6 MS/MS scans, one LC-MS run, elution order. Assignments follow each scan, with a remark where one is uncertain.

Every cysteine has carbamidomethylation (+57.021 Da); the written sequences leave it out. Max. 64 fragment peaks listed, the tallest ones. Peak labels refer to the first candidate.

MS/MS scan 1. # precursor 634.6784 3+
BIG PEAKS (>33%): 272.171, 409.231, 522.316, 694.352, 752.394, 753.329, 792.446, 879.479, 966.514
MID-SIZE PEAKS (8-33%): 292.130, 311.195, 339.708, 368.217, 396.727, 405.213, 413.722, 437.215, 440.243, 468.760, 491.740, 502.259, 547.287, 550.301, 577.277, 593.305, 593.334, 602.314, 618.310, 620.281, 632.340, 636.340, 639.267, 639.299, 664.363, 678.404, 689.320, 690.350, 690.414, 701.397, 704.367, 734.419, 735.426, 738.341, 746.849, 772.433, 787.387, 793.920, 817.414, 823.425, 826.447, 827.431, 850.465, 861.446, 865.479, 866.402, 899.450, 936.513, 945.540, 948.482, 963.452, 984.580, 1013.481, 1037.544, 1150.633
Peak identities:
  522.32 y4
  792.45 y8
  409.23 y3
  272.17 y2
  879.48 y9
  966.51 y10
  752.39 b7
  1037.54 y11
  735.43 y7
  440.24 y9 2+
  850.47 y17 2+
  936.51 b9
  793.92 y16 2+
  678.40 y6
  437.22 int. LADH
  865.48 b8
  368.22 y7 2+
  396.73 y8 2+
  1150.63 y12
  311.20 y5 2+
  468.76 b9 2+
  339.71 y6 2+
Matches:
* TTLADHLIASSGGGVLHPR (confidence 0.99)
Order not shown by the fragments: A4-L7, P18-R19

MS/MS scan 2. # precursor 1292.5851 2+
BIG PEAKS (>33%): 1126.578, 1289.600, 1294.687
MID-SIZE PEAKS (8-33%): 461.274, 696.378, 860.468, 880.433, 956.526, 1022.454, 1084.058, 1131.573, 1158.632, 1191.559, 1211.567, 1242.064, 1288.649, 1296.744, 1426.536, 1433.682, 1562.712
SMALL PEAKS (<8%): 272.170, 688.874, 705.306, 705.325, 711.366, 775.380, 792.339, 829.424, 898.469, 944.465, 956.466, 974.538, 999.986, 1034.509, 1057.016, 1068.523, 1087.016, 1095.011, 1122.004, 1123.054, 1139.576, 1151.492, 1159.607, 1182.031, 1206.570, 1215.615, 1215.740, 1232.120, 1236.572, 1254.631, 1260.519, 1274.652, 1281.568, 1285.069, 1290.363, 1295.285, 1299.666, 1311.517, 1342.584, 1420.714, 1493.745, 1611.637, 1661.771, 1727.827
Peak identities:
  1562.71 y14
  1158.63 y11
  1022.45 b9
  956.53 y9-H2O
  461.27 y4
  1426.54 b12
  1433.68 y13
  1191.56 y21 2+
  1151.49 b10
  705.31 b6
  974.54 y9
  1661.77 y15
  1311.52 b11
  792.34 b7
Matches:
* DSPIYESMVECDPSGPLM[+15.9949]VNVTK (confidence 0.90)
Order not shown by the fragments: D1-S2, P3-E6, P13-S14, G15-V19, N20-K23

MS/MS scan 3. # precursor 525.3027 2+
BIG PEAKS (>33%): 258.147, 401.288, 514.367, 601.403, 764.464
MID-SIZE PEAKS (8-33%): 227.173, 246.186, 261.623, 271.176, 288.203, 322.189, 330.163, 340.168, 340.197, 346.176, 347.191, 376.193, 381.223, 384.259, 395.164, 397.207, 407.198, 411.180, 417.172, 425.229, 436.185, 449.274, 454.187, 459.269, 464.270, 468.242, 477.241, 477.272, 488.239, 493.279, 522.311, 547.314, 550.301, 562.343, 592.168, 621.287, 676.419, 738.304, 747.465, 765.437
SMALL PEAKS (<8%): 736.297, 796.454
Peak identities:
  764.46 y6
  601.40 y5
  401.29 y3
  258.15 a3
  514.37 y4
  288.20 y2
  384.26 y3-NH3
  271.18 y2-NH3
  227.17 int. IL
  477.27 int. LYSI
Matches:
* DGLYSILLR (confidence 0.90)
Order not shown by the fragments: D1-L3, L8-R9

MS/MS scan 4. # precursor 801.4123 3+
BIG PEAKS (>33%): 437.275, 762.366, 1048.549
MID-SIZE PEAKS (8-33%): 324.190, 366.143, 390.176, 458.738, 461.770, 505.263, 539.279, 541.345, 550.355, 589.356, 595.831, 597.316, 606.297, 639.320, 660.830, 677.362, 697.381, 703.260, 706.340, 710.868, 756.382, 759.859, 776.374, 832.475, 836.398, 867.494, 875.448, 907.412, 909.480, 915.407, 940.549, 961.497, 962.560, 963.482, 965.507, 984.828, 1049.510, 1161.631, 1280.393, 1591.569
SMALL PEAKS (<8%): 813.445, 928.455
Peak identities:
  762.37 y8
  710.87 y14-H2O 2+
  1049.51 y11
  366.14 b3
  875.45 y9
Matches:
* YAMDLSGLLLLYSSLGDAEGVSK (confidence 0.60)

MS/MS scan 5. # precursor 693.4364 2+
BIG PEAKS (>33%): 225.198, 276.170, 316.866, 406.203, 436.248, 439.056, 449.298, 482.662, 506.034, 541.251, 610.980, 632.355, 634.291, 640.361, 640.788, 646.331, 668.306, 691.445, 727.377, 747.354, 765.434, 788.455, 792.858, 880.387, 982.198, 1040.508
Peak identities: no ion series assigned
Matches: unassigned

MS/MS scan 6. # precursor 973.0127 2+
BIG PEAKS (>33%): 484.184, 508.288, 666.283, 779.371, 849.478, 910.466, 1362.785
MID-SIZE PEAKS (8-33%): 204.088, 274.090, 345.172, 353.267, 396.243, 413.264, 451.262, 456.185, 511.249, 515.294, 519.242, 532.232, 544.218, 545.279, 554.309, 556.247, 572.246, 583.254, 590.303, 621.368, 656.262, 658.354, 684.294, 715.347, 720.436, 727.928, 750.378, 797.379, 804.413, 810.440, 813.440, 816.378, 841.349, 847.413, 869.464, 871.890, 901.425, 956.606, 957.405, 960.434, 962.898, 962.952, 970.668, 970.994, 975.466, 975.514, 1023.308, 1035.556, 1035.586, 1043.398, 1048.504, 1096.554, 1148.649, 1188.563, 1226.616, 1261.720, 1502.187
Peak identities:
  779.37 b7-H2O
  484.18 b4
  849.48 y7
  910.47 b8
  1362.79 y11
  508.29 y4
  666.28 b6-H2O
  797.38 b7
  583.25 b5
  720.44 y6
  456.19 a4
  621.37 y5
  684.29 b6
  1148.65 y9
  1035.56 y8
  1096.55 b9
  451.26 y3
  1261.72 y10
Matches:
* [-17.0265]-QEGWVTLLWEVLGYLR (confidence 0.99)
Order not shown by the fragments: Q1-W4, Y14-R16

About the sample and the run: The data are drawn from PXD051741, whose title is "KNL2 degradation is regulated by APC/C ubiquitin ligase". The sample analysed here came from Arabidopsis thaliana. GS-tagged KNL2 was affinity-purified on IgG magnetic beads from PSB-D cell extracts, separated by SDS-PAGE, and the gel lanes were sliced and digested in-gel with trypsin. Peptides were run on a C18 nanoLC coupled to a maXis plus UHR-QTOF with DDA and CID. Experimental condition: extract: IgG bead affinity purification, in-gel tryptic digest. The digest was prepared with trypsin. Instrument | maXis.